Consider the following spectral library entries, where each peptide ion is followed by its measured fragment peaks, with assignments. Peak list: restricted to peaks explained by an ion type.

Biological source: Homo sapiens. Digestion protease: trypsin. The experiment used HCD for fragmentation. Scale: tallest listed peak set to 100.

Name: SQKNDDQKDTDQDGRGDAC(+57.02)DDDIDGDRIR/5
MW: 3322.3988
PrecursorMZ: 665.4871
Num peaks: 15
175.119 14 y1
199.072 11 b2-NH3
216.098 40 b2
222.656 36 y3 2+
308.680 100 y5 2+
422.735 74 y7 2+
473.199 21 internal KNDD
480.248 26 y8 2+
537.763 23 y9 2+
602.599 80 y16 3+
660.294 9 a6
683.626 29 y18 3+
688.291 27 b6
710.811 13 y12 2+
755.653 53 y20 3+
Confidence in the match: 99%